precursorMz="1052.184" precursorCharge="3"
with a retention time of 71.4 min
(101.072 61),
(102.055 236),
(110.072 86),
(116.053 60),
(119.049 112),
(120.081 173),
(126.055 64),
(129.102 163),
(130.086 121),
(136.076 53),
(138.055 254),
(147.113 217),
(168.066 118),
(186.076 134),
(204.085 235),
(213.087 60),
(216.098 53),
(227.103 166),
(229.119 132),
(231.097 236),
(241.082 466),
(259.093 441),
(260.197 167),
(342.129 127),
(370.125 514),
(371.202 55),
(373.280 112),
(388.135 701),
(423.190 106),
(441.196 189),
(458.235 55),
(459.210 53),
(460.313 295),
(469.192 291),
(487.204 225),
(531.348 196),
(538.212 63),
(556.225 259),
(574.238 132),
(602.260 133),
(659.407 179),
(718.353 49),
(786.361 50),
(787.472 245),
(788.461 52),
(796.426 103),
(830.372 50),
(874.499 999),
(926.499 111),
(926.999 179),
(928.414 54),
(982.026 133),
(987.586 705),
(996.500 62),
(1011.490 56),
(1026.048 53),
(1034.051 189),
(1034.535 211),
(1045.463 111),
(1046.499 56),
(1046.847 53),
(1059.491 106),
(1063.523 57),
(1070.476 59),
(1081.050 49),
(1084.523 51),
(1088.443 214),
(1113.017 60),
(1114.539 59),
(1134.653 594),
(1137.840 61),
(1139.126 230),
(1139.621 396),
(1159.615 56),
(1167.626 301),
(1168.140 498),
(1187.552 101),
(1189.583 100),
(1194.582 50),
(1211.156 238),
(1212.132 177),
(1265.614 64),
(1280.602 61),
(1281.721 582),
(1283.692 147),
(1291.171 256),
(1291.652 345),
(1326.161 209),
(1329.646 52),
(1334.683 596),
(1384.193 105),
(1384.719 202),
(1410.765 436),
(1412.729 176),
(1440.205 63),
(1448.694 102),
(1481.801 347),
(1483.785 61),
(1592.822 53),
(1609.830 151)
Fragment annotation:
m/z 926.499: y16++
m/z 1034.051: y18++
m/z 1139.126: y20++
m/z 1167.626: y21++
m/z 1211.156: y22++
m/z 1291.171: y23++
m/z 1334.683: y24++
m/z 1384.193: y25++
m/z 259.093: b2+
m/z 388.135: b3+
m/z 487.204: b4+
m/z 574.238: b5+
m/z 1088.443: b10+
m/z 982.026: y17-NH3++
m/z 1326.161: y24-NH3++
m/z 1440.205: y26-NH3++
m/z 241.082: b2-H2O+
m/z 370.125: b3-H2O+
m/z 469.192: b4-H2O+
m/z 556.225: b5-H2O+
m/z 102.055: a1+
m/z 231.097: a2+
m/z 459.210: a4+
m/z 1046.499: parent-NH3+++
m/z 101.072: imm. Q
m/z 120.081: imm. F
m/z 926.999: y16++ iso1
m/z 1139.621: y20++ iso1
Possible identities: {"EEEVSC[Carbamidomethyl]SGPLSQKQAEFFLSQQASLLKN": 0.90}
Formula: C136H216N36O48S
Theoretical neutral mass: 3153.5288 Da
Explained intensity: 38%
Bond coverage: 9 of 27
Organism: Homo sapiens
Neutral mass: 3153.530 Da

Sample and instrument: Origin (species): Homo sapiens. Conditions of this sample: strain: Jurkat; extract: K-GG peptide immunoprecipitation; method: SILAC triple labelling (light/medium/heavy), basic reversed-phase fractionation; fraction: basic reversed-phase fraction 4. Peptide fragmentation: HCD.